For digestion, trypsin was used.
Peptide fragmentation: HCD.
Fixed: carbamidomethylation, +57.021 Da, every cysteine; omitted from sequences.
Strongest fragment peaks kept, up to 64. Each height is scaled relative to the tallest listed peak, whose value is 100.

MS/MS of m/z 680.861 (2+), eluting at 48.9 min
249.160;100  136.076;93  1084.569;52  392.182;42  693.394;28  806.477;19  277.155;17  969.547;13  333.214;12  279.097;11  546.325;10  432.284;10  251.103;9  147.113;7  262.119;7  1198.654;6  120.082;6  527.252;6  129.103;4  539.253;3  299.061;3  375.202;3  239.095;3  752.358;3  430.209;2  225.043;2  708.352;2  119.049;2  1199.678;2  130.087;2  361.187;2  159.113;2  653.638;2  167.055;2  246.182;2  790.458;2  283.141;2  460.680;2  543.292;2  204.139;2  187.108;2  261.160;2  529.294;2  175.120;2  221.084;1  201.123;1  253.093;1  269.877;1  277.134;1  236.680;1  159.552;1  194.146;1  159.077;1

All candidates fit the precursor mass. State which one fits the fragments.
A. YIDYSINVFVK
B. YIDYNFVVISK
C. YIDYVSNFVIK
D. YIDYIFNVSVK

Candidate D: YIDYIFNVSVK. Compare the matched b and y ions: 7 for A, 6 for B, 6 for C and 11 for D.

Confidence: 99%
Peak labels: [(120.082, "imm. F"), (129.103, "y1-H2O"), (130.087, "y1-NH3"), (136.076, "imm. Y"), (147.113, "y1"), (159.113, "VS-CO internal"), (187.108, "VS internal"), (246.182, "y2"), (249.160, "a2"), (251.103, "DY-CO internal"), (261.160, "IF internal"), (262.119, "FN internal"), (277.155, "b2"), (279.097, "DY internal"), (333.214, "y3"), (361.187, "FNV internal"), (375.202, "IFN internal"), (392.182, "b3"), (432.284, "y4"), (529.294, "y5-NH3"), (539.253, "DYIF internal"), (546.325, "y5"), (693.394, "y6"), (806.477, "y7"), (969.547, "y8"), (1084.569, "y9")]